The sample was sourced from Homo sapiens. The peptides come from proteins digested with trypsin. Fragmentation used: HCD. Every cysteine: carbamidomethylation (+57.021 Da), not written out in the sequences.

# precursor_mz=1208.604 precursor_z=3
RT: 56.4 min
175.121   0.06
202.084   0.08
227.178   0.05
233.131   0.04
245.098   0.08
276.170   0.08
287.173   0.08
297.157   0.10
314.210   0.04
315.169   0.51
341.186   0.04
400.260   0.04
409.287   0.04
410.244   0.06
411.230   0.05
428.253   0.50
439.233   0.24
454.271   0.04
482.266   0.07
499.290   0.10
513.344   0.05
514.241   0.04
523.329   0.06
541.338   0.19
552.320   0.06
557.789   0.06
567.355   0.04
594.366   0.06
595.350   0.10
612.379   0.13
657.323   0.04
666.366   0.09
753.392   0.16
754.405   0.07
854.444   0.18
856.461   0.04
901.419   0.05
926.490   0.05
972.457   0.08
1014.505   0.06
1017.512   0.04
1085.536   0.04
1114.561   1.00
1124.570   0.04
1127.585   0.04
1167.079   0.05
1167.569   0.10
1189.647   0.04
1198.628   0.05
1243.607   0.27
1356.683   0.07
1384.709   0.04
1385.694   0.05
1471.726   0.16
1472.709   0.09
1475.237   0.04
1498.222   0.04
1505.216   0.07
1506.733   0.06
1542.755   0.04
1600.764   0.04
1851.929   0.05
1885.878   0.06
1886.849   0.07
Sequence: (carb)-N(deam)SLLIAPMPTASTAQILGNNESIEPYTSNIYTR
Posterior probability: 35%
Lower-ranked matches: (carb)-NSLLIAPMPTASTAQILGNN(deam)ESIEPYTSNIYTR 25%; (carb)-NSLLIAPMPTASTAQILGN(deam)NESIEPYTSNIYTR 20%; (carb)-NSLLIAPMPTASTAQ(deam)ILGNNESIEPYTSNIYTR 10%; another sequence or form 10%
Same sequence; the site is what is uncertain.
Source protein: Ribonucleoside-diphosphate reductase large subunit (RRM1, P23921)
Protein positions: 595-627
Organism: Homo sapiens
Identified fragments (best match): 175.121 [y(1)+]; 276.170 [y(2)+]; 297.157 [int. SNI-H2O]; 314.210 [int. SLL]; 315.169 [int. SNI]; 439.233 [y(3)+]; 552.320 [y(4)+]; 557.789 [y(9)++]; 666.366 [y(5)+]; 753.392 [y(6)+]; 854.444 [y(7)+]; 1017.512 [y(8)+]; 1114.561 [y(9)+]; 1243.607 [y(10)+]; 1356.683 [y(11)+]